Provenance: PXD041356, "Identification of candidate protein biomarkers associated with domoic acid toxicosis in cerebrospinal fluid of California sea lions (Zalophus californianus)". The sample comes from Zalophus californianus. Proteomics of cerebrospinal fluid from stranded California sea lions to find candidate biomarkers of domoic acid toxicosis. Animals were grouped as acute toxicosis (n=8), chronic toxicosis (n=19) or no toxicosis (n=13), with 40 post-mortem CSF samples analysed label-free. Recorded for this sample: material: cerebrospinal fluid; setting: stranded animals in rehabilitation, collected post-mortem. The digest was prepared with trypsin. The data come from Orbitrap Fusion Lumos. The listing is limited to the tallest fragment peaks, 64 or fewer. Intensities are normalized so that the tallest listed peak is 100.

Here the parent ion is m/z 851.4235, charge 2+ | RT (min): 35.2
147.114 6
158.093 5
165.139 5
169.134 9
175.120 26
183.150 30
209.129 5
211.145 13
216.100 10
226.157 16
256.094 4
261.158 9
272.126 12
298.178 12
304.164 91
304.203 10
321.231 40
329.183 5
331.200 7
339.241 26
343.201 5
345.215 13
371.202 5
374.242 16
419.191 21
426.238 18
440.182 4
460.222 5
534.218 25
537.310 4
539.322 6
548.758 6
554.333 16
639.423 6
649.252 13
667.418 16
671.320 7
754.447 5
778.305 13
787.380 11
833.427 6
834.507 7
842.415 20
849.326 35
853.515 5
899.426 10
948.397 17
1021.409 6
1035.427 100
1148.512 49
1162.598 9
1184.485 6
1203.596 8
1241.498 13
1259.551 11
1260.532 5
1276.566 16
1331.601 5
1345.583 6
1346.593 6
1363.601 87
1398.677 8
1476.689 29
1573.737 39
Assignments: y1-NH3 158.093, y1 175.120, int PI-CO 183.150, b2-NH3 209.129, int PI 211.145, int SQ 216.100, b2 226.157, int PIS 298.178, y2 304.164, b3-H2O 321.231, int ISQ 329.183, b3 339.241, y3 419.191, int PISQ 426.238, y4 534.218, b5-NH3 537.310, int PISQI 539.322, b5 554.333, a6 639.423, y5 649.252, b6 667.418, b7 754.447, y14++ 787.380, prec-H2O++ 842.415, y7 849.326, b8 853.515, y8 948.397, y9 1035.427, y10 1148.512, y11-NH3 1259.551, y11 1276.566, y12-H2O 1345.583, y12-H2O 13C 1346.593, y12 1363.601, b13 1398.677, y13 1476.689, y14 1573.737
Shortlist:
#1 KPISQISVAEDDDER (confidence 0.99)
Formula: C70H116N20O29
Calculated monoisotopic mass: 1700.8217 Da
Error: +6.3 ppm
Explained intensity: 80%
Backbone bonds with an ion: 13 of 14
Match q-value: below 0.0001
Measured neutral mass: 1700.832 Da
Order taken from the database: A9-E10